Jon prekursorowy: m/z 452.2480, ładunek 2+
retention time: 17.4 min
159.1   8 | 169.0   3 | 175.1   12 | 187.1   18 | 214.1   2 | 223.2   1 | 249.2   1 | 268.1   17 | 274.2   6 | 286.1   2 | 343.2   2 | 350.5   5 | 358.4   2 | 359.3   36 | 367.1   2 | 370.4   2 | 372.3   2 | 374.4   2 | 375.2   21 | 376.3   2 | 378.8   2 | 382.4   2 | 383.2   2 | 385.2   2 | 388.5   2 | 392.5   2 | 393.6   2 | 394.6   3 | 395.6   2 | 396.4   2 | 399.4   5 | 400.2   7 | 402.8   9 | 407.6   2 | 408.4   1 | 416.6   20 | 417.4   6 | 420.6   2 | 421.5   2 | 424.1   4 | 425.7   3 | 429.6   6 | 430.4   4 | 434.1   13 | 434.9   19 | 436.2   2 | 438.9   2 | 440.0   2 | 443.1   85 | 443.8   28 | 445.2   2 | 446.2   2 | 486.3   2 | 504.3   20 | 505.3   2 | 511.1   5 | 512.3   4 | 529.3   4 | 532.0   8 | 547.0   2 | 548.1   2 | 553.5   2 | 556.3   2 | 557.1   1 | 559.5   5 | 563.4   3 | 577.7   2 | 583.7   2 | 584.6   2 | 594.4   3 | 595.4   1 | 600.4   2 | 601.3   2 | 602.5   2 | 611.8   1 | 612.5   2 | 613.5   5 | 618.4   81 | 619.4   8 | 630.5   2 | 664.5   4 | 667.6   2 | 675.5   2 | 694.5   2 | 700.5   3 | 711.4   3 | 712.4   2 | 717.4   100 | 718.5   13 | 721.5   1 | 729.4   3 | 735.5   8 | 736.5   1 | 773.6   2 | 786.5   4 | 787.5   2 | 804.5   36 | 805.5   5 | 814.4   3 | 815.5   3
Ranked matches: {"VSVNETVR": "high"}
Molecular formula: C37H66N12O14
Calculated mass: 902.4821 Da
Precursor error: -0.8 ppm
Share of listed intensity explained: 65%
Bond coverage: 7 of 7
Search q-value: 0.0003
Annotated peaks:
- 159.1: a2
- 169.0: b2-H2O
- 175.1: y1
- 187.1: b2
- 268.1: b3-H2O
- 274.2: y2
- 359.3: y6²⁺
- 375.2: y3
- 376.3: y3 iso1
- 400.2: b4
- 402.8: y7²⁺
- 443.1: prec-H2O²⁺
- 504.3: y4
- 505.3: y4 iso1
- 529.3: b5
- 618.4: y5
- 619.4: y5 iso1
- 711.4: b7-H2O
- 717.4: y6
- 718.5: y6 iso1
- 729.4: b7
- 804.5: y7
- 805.5: y7 iso1

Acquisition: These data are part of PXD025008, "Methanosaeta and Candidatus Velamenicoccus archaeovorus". Recorded for this sample: run type: fraction series; organism: Methanosaeta and Candidatus Velamenicoccus archaeovorus (enrichment culture); material: cells; medium: methanogenic medium with limonene as carbon source; fraction: gel slice 10. The digestion used trypsin. Fragmentation was carried out by CID, with LTQ Orbitrap Velos as the instrument. Fragment m/z values are accurate only to about 0.5.